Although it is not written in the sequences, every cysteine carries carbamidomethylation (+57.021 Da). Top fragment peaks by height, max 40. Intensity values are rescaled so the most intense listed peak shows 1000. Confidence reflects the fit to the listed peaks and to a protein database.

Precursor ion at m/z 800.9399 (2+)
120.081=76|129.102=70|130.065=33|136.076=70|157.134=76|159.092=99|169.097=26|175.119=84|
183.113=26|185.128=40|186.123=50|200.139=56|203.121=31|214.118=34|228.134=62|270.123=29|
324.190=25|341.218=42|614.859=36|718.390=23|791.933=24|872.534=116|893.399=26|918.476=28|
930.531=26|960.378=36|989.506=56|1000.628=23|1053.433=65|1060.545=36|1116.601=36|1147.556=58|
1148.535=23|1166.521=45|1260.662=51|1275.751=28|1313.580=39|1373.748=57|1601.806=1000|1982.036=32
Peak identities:
175.119: y1 +R
718.390: y6
918.476: y8 +EA
989.506: y9 +A
1060.545: y10 +A
1260.662: y12 +LS
1373.748: y13 +L
228.134: b2 +QV
341.218: b3 +L
324.190: b3-NH3
200.139: a2
791.933: parent-H2O 2+
Best candidate: QVLLSAAEAAEMIVR
Probability: 99%
Close rivals: none
Modifications: none; Theoretical neutral mass: 1599.8654 Da; Mass error: -0.1 ppm; Backbone bonds with an ion: 7 of 14; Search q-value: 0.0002; Measured neutral mass: 1599.865 Da; Residues the ladder does not order: Q1-V2, L4-S5, E8-A9, A10-V14

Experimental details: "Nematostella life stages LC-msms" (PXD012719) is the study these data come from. The biological material was derived from Nematostella vectensis. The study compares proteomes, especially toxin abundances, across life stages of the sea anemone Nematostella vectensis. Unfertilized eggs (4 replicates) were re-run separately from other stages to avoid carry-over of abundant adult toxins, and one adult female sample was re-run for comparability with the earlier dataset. For digestion, trypsin was used. Spectrometer: Q Exactive. Fragments with a clear isotope pattern were recalculated as singly charged ions.